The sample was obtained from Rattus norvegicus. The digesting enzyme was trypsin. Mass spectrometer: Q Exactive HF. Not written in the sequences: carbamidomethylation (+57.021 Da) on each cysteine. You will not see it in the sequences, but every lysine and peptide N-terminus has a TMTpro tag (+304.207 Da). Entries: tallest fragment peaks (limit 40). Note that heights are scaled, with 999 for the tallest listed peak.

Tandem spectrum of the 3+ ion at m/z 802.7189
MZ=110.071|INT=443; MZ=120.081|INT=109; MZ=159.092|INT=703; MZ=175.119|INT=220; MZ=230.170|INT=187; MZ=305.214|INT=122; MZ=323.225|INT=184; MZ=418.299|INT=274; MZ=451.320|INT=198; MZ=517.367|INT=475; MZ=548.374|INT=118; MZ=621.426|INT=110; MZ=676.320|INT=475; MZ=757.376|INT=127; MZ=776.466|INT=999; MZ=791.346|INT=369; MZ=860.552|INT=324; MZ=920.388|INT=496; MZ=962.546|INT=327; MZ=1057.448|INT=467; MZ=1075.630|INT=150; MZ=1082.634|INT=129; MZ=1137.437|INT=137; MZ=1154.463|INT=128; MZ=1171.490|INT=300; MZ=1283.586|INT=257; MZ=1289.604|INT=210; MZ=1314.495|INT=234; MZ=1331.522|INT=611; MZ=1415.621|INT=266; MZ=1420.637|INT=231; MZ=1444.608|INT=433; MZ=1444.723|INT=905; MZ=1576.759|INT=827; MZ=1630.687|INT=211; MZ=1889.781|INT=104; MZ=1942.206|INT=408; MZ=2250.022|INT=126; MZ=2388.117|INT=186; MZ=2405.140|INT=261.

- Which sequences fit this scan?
  LVMQWLCNHEDQNMQR
Certainty: confident, 99%
Runners-up: nothing close

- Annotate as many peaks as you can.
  {"175.12": "y1", "676.32": "y5", "791.35": "y6", "920.39": "y7", "1057.45": "y8", "1171.49": "y9", "1331.52": "y10", "1444.61": "y11", "1630.69": "y12", "1889.78": "y14", "418.30": "b1", "517.37": "b2", "776.47": "b4", "962.55": "b5", "1075.63": "b6", "1154.46": "y9-17", "1314.50": "y10-17", "110.07": "immonium H", "159.09": "immonium W", "305.21": "tag ion"}

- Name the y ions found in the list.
  y1, y5, y6, y7, y8, y9, y10, y11, y12 and y14.

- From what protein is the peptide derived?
  Zyg-11 family member B, cell cycle regulator (Zyg11b, F1M8P2), residues 451 to 466.